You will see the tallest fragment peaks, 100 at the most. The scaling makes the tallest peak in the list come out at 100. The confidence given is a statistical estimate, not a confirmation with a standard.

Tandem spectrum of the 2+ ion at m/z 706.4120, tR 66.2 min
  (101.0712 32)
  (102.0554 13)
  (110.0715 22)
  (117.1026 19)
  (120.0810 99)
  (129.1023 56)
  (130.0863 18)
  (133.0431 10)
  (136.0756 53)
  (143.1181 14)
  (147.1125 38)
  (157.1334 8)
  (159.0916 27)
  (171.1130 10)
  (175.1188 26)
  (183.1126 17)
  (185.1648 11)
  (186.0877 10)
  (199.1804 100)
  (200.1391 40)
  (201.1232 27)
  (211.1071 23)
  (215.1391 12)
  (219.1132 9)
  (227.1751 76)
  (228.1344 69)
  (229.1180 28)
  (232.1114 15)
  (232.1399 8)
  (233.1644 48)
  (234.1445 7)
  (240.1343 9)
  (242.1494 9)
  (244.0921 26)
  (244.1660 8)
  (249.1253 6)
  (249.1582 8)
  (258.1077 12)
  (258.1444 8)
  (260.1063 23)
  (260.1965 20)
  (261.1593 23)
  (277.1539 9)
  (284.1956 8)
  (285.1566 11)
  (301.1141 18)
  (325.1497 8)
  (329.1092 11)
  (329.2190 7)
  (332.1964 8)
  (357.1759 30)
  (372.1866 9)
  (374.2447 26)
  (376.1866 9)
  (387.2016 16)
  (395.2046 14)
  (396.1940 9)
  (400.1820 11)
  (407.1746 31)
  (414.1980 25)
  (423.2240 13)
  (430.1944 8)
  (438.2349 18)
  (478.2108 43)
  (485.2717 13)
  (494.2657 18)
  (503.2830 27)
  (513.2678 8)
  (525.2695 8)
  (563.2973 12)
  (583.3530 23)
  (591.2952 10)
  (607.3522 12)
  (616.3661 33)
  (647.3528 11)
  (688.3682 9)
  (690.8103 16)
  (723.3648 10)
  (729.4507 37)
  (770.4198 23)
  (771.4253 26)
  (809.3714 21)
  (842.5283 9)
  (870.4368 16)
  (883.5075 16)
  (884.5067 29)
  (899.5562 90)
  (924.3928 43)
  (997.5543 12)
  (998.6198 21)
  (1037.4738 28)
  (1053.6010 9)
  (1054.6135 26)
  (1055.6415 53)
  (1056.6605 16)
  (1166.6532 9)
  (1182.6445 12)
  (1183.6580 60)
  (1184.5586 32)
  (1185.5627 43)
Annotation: 147.1125 is y1+ | 260.1965 is y2+ | 503.2830 is y4+ | 616.3661 is y5+ | 729.4507 is y6+ | 842.5283 is y7+ | 899.5562 is y8+ | 998.6198 is y9+ | 1055.6415 is y10+ | 229.1180 is b2+ | 357.1759 is b3+ | 414.1980 is b4+ | 513.2678 is b5+ | 129.1023 is y1-H2O+ | 130.0863 is y1-NH3+ | 485.2717 is y4-H2O+ | 583.3530 is y11-H2O++ | 211.1071 is b2-H2O+ | 201.1232 is a2+ | 284.1956 is int(GLI) | 285.1566 is int(QGV) | 301.1141 is int(DQG) | 400.1820 is int(DQGV) | 101.0712 is imm(Q) | 102.0554 is imm(E)
Proposed sequence: LDQGVGLIINELK - very strong
Modifications: none
Share of listed intensity explained: 30%
Taxon: Psylliodes chrysocephalus
Measured neutral mass: 1410.809 Da
Residues the ladder does not order: L1-D2, N10-E11

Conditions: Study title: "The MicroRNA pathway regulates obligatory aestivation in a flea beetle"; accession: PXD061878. The sample derives from Psylliodes chrysocephalus. Sample details: material: whole body, adult females (pool of 4). Protease for the digest: trypsin. Run on Q Exactive, fragmented with HCD.